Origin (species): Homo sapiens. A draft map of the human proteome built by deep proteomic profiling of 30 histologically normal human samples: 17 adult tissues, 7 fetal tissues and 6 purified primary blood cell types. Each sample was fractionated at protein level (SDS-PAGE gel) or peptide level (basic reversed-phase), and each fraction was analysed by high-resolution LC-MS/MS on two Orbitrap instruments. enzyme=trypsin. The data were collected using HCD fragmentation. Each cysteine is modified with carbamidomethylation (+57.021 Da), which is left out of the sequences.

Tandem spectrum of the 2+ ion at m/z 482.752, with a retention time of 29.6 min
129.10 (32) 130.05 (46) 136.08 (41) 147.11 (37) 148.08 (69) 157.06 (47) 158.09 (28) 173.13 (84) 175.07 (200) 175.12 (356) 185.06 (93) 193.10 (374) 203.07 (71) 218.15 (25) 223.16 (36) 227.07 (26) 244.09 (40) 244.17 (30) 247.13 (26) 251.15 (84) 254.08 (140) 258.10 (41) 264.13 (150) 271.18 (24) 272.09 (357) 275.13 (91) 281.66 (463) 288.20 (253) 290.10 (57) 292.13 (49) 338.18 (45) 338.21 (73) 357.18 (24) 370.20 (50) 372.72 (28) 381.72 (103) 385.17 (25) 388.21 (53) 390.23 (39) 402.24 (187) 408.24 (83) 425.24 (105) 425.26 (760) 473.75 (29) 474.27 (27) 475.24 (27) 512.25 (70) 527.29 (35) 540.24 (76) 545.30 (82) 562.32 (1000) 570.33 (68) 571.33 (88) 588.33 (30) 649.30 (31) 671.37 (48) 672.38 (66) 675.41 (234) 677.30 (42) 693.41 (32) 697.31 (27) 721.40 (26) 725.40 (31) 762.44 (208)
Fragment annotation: 158.09 is y1-NH3 | 175.07 is a2 | 175.12 is y1 | 185.06 is b2-H2O | 203.07 is b2 | 223.16 is internal IH-CO | 247.13 is internal HH-CO | 251.15 is internal IH | 271.18 is y2-NH3 | 272.09 is b3-H2O | 275.13 is internal HH | 281.66 is y4^2 | 288.20 is y2 | 290.10 is b3 | 338.18 is internal SIH | 338.21 is y5^2 | 372.72 is y6-H2O^2 | 381.72 is y6^2 | 385.17 is b4-H2O | 388.21 is internal IHH | 408.24 is y3-NH3 | 425.24 is y7^2 | 425.26 is y3 | 473.75 is p-H2O^2 | 475.24 is internal SIHH | 512.25 is a5 | 540.24 is b5 | 545.30 is y4-NH3 | 562.32 is y4 | 649.30 is a6 | 675.41 is y5 | 677.30 is b6 | 762.44 is y6
Matches:
  DSSIHHLR, probability 99%
Mods: none
Share of listed intensity explained: 72%
Protein: GPI inositol-deacylase (PGAP1, Q75T13)
Neutral mass: 963.489 Da